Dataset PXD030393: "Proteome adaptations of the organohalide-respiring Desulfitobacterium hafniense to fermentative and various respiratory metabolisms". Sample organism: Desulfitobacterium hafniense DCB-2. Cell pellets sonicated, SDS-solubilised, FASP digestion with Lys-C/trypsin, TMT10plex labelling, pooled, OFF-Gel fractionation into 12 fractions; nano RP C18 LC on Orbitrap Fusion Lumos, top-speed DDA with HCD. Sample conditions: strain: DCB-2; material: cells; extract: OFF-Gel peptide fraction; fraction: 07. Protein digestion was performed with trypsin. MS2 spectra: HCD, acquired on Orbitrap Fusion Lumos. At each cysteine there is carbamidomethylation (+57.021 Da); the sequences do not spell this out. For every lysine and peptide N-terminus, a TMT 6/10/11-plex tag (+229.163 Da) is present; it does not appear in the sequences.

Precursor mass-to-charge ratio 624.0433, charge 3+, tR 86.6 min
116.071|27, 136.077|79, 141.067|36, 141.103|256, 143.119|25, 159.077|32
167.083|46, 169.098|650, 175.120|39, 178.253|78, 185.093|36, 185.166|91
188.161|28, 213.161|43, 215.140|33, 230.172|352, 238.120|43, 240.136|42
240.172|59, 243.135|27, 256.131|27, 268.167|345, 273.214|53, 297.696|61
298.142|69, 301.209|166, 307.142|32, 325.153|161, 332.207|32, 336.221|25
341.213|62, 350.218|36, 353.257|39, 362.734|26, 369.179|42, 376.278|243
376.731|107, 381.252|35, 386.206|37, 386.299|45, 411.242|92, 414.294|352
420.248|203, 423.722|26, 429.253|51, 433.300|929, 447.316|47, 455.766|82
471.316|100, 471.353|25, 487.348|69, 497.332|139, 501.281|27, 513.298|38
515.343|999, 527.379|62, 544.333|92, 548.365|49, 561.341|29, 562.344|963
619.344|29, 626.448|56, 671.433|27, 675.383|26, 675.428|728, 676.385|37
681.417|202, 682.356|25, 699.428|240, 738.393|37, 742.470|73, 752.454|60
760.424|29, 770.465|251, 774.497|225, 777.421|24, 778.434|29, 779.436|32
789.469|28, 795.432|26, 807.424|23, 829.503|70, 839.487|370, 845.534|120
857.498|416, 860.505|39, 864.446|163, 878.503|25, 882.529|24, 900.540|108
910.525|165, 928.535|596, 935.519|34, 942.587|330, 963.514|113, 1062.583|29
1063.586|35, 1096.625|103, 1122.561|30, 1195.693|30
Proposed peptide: ALTPSASAPAVIEGK
Assignment confidence: almost certain, 99%
Elemental formula: C78[13C]8H146N18[15N]2O25
Error: +5.5 ppm
Share of listed intensity explained: 79%
Bonds covered: 13 of 14
From protein: Extracellular ligand-binding receptor (Dhaf_4926, B8G0I4)
Protein positions: 137-151
Species: Desulfitobacterium hafniense
Measured neutral mass: 1869.108 Da
Cleavage: one end was not made by the enzyme
Order not fixed by the main ion series: P4-S5
Ions assigned:
  141.067 SA-H2O internal
  141.103 AP-CO internal
  159.077 SA internal
  167.083 PS-H2O internal
  169.098 AP internal
  185.093 PS internal
  185.166 VI-CO internal
  213.161 VI internal
  215.140 LT internal
  230.172 cleaved tag
  238.120 PSA-H2O internal
  240.136 APA internal
  243.135 IE internal
  256.131 PSA internal
  268.167 PAV internal
  273.214 a_1
  301.209 b_1
  376.278 y_1
  381.252 PAVI internal
  386.299 a_2
  414.294 b_2
  433.300 y_2
  487.348 a_3
  497.332 b_3-H2O
  515.343 b_3
  544.333 y_3-H2O
  562.344 y_3
  671.433 a_5
  675.428 y_4
  681.417 b_5-H2O
  699.428 b_5
  742.470 a_6
  752.454 b_6-H2O
  770.465 b_6
  774.497 y_5
  829.503 a_7
  839.487 b_7-H2O
  845.534 y_6
  857.498 b_7
  900.540 a_8
  910.525 b_8-H2O
  928.535 b_8
  942.587 y_7
  1096.625 b_10
  1195.693 b_11